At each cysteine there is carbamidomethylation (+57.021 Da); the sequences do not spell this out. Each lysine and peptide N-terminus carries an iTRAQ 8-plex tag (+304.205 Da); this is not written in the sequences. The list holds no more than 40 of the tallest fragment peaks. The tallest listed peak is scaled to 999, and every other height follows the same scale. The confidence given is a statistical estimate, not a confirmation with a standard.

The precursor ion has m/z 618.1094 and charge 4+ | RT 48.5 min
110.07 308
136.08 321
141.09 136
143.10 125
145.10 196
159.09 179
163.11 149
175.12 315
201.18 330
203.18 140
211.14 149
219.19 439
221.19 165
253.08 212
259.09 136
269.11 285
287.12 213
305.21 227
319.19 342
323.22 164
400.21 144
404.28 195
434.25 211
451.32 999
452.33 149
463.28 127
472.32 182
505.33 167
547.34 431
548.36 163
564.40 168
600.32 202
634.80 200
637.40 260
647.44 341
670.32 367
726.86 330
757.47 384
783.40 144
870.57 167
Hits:
#1 EIPLIVTSIGDDQHPVK	high, 90%
Calculated monoisotopic mass: 2468.4100 Da
Error: -0.6 ppm
Matched intensity: 31%
Bonds covered: 7 of 16
Protein's organism: Penaeus vannamei
Marked peaks:
y1: 451.32
b2: 547.34
b4: 757.47
y3: 647.44
immonium H: 110.07
b1: 434.25
y8++: 600.32
b5: 870.57

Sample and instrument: Species of origin: Penaeus vannamei. The digesting enzyme was trypsin. Mass spectrometer: Q Exactive HF.